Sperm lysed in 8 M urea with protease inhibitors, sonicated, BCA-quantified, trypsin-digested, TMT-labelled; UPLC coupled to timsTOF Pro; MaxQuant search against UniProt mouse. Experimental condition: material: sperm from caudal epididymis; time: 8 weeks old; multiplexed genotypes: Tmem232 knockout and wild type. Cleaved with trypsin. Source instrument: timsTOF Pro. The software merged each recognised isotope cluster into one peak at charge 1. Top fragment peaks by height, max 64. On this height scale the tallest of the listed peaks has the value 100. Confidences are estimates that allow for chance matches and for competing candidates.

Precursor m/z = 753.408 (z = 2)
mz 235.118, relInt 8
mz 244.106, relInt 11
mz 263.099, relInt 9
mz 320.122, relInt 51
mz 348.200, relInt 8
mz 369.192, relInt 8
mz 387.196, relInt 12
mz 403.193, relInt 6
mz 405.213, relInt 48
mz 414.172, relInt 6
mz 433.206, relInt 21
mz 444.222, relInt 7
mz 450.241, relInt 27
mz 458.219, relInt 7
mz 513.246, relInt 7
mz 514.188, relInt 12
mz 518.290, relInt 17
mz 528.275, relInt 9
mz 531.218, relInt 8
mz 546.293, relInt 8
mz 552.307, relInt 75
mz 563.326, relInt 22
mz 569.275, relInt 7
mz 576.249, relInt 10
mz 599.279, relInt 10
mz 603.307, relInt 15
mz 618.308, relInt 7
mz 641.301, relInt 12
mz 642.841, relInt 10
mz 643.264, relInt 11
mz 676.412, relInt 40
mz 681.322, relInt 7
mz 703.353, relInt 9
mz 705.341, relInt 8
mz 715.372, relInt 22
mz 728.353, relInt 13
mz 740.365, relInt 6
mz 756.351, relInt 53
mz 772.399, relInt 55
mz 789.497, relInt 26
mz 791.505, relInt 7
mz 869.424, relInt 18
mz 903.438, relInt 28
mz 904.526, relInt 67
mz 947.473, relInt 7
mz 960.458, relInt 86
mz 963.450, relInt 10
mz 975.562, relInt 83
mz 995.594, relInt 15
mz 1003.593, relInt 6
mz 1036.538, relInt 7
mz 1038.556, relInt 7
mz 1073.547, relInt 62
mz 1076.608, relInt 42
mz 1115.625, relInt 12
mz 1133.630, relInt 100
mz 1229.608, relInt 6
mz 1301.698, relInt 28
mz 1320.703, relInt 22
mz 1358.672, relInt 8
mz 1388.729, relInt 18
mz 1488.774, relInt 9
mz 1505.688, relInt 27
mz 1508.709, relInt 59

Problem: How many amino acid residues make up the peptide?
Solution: It contains 14 residues.

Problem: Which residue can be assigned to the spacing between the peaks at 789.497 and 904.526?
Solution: The gap amounts to 115.029; the matching residue is aspartate (D) at residue mass 115.027.

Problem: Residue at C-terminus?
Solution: It is arginine (R).

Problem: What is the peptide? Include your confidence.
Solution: VSWGTADIIIGFAR
Est. probability: 0.99

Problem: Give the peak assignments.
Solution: 450.24 (y4), 513.25 (b5-H2O), 563.33 (y5), 676.41 (y6), 789.50 (y7), 904.53 (y8), 975.56 (y9), 1038.56 (b10-H2O), 1076.61 (y10), 1115.63 (y11-H2O), 1133.63 (y11), 1301.70 (y12-H2O), 1388.73 (y13-H2O)